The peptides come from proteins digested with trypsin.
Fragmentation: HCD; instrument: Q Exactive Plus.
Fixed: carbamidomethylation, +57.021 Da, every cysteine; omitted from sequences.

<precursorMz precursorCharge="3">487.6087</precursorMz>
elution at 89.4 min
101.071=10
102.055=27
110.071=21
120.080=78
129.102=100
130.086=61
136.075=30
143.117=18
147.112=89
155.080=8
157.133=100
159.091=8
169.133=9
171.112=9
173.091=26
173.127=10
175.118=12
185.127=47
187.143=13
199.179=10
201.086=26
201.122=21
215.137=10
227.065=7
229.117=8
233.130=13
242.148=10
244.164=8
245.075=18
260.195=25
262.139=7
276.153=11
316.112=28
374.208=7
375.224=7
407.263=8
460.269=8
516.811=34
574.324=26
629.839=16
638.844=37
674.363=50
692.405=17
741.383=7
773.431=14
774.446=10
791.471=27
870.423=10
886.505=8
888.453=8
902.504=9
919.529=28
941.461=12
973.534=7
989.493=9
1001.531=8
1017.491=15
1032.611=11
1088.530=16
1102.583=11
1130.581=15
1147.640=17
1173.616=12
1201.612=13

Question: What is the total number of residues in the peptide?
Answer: The peptide has 12 residues.

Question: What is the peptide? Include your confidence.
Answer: {"LAEDLQVREFLK": "99%"}

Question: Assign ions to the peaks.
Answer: Imm-Q 101.071, Imm-E 102.055, Imm-F 120.080, y1-H2O 129.102, y1-NH3 130.086, y1 147.112, a2 157.133, internal-AE-CO 173.091, b2 185.127, internal-AE 201.086, internal-DL-CO 201.122, internal-ED-H2O 227.065, internal-DL 229.117, internal-LQ 242.148, internal-ED 245.075, y2 260.195, internal-AED 316.112, y3 407.263, y7++ 460.269, y8++ 516.811, y9++ 574.324, y10-H2O++ 629.839, y10++ 638.844, y11++ 674.363, y5 692.405, y6-NH3 774.446, y6 791.471, y7-NH3 902.504, y7 919.529, y8 1032.611, y9 1147.640, a10 1173.616, b10 1201.612

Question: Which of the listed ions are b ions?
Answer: b2 and b10.

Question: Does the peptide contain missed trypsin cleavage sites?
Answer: Count: 1. Location: after R8.

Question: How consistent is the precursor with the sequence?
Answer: Error in ppm: +0.5 (calculated m/z 487.6084).

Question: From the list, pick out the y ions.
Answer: y1, y2, y3, y5, y6, y7, y8, y9, y10 and y11.